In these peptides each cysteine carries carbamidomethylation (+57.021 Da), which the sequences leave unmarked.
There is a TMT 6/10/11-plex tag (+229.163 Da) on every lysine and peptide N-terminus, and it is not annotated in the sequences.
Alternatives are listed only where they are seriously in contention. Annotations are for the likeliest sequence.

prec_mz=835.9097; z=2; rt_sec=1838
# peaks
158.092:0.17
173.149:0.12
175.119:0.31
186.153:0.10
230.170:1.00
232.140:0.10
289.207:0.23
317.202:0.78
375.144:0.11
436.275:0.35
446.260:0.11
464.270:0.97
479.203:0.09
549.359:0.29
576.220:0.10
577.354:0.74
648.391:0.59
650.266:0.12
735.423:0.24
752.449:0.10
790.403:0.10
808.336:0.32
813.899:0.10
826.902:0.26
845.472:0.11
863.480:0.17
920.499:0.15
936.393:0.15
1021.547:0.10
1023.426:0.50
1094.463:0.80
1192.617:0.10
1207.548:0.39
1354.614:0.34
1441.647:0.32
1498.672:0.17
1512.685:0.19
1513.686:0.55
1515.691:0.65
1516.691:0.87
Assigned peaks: 175.12 is y1+, 232.14 is y2+, 479.20 is y4+, 650.27 is y6+, 808.34 is y8+, 936.39 is y9+, 1023.43 is y10+, 1094.46 is y11+, 1207.55 is y12+, 1354.61 is y13+, 317.20 is b1+, 464.27 is b2+, 577.35 is b3+, 648.39 is b4+, 735.42 is b5+, 863.48 is b6+, 920.50 is b7+, 1021.55 is b8+, 1192.62 is b10+, 158.09 is y1-NH3+, 375.14 is y3-NH3+, 576.22 is y5-NH3+, 446.26 is b2-H2O+, 845.47 is b6-H2O+, 289.21 is a1+, 436.28 is a2+, 549.36 is a3+, 826.90 is parent-H2O++, 230.17 is cleaved tag
Candidates: {"SFIASQGTGNSCGR": "99%"}
Modified residues: only the fixed ones
Chemical formula: C65[13C]4H112N21[15N]O24S
Calculated mass: 1669.8045 Da
Mass error: +0.2 ppm
Share of listed intensity explained: 75%
Bond coverage: 11 of 13
Observed mass: 1669.805 Da
Order taken from the database: G9-N10, S11-C12

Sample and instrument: Taxon: Rattus norvegicus. Heated tissue or blood lysates processed with modified SP3, trypsin digestion, TMT10 labelling; shotgun LC-MS/MS on Q Exactive and Orbitrap Fusion Lumos. The proteins had been digested by trypsin. The data were collected using HCD fragmentation.